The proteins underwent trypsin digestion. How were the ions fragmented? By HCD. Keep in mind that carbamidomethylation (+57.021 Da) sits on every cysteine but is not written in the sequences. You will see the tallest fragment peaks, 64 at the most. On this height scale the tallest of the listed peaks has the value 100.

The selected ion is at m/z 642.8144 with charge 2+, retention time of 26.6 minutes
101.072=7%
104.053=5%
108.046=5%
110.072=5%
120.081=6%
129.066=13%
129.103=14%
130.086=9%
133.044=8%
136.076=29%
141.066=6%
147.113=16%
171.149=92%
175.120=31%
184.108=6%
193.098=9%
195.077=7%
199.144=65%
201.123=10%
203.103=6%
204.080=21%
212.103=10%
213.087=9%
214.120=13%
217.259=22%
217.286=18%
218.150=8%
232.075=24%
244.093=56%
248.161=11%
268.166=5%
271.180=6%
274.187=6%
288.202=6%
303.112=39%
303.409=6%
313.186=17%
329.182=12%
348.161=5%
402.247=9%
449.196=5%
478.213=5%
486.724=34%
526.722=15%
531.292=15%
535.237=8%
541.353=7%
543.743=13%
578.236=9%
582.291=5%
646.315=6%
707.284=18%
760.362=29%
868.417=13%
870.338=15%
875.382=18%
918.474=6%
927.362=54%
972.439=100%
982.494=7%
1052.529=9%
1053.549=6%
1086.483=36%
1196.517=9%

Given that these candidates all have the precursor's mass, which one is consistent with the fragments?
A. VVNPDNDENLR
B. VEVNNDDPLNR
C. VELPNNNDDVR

The peptide is VVNPDNDENLR (A). The counts of b and y ions that match are 13 for A, 2 for B and 2 for C.

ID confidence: 99%
Interpreted peaks: a2 at 171.15, y1 at 175.12, NP-28 internal at 184.11, b2 at 199.14, NP internal at 212.10, PD internal at 213.09, VN internal at 214.12, EN internal at 244.09, y2-17 at 271.18, y2 at 288.20, b3 at 313.19, y3 at 402.25, y8-17^2+ at 478.21, y8^2+ at 486.72, y4 at 531.29, y9-17^2+ at 535.24, y9^2+ at 543.74, y5 at 646.32, y6 at 760.36, y7 at 875.38, y8 at 972.44, y9 at 1086.48